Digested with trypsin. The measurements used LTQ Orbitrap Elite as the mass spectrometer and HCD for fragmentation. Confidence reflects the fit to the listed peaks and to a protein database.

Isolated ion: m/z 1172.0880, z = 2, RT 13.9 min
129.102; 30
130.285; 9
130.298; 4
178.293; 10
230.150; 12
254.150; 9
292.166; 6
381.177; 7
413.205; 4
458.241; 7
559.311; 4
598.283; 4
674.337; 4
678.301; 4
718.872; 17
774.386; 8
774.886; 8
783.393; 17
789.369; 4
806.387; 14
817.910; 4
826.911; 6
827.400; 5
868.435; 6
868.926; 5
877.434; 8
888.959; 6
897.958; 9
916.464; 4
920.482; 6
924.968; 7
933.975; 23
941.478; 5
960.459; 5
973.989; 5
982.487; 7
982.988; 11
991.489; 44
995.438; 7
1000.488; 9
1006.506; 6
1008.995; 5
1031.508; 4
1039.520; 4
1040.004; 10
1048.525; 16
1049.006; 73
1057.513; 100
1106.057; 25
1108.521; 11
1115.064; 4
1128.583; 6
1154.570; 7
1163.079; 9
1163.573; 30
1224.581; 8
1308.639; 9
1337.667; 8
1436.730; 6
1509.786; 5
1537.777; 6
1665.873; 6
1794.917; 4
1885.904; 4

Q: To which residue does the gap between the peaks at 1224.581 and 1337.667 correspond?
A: The match is leucine or isoleucine (L/I): gap 113.086, residue mass 113.084.

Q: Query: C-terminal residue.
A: N, asparagine.

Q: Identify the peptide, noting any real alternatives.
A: TKPPGEEREAEISLKESTLDN
Reliability: 99%

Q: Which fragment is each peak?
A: 230.150 is b(2), 381.177 is int PPGE, 806.387 is y(7), 888.959 is b(16)-18^2, 897.958 is b(16)^2, 941.478 is b(17)^2, 960.459 is y(17)^2, 982.988 is b(18)-18^2, 1006.506 is y(9), 1008.995 is y(18)^2, 1049.006 is y(19)-17^2, 1057.513 is y(19)^2, 1106.057 is b(20)^2, 1163.079 is precursor-18^2, 1163.573 is precursor-17^2, 1224.581 is b(11), 1337.667 is b(12), 1509.786 is a(14), 1537.777 is b(14), 1665.873 is b(15), 1794.917 is b(16)

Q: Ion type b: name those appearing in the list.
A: b2, b11, b12, b14, b15, b16, b17 and b20.

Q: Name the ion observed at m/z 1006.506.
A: The peak at m/z 1006.506 is assigned to y(9), which represents the last 9 residues (SLKESTLDN), charge 1+.

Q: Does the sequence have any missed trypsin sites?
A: The number of missed sites is 2: after R8 and K15.

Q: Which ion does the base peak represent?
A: Peak at m/z 1057.513, assigned y(19)^2: the last 19 residues (PPGEEREAEISLKESTLDN), charge 2+.